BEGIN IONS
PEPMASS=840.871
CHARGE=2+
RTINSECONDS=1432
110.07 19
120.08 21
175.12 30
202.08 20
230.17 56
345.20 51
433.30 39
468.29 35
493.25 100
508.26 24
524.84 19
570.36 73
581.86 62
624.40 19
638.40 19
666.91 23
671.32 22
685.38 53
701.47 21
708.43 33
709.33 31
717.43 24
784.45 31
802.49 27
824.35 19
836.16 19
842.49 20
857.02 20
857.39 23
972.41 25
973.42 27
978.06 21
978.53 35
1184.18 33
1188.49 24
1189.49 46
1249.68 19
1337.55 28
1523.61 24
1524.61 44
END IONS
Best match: (tmt)-DYYADDTDFGNR
Chance of being right: 0.99
Chemical formula: C70[13C]4H102N17[15N]O27
Monoisotopic mass: 1679.7266 Da
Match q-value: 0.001
Precursor neutral mass: 1679.727 Da
Order not fixed by the main ion series: A4-D5, T7-D8, F9-N11
Assigned peaks: 120.08 imm(F), 175.12 y1, 230.17 intact tag, 345.20 b1, 493.25 y4, 508.26 b2, 671.32 b3, 709.33 y6, 824.35 y7, 857.39 b5, 972.41 b6, 973.42 b6 13C, 1188.49 b8

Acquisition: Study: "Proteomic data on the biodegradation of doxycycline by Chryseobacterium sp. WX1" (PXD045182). Sample origin: Chryseobacterium sp. P567. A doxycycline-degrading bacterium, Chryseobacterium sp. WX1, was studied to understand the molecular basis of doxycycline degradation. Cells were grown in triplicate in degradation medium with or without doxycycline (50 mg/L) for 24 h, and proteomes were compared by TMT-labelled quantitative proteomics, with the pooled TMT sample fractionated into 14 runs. The sample: strain: WX1; material: cells; time: 24 h; medium: doxycycline degradation medium. Protease for the digest: trypsin. The mass spectrometer used was Orbitrap Exploris 480, with HCD as the fragmentation method.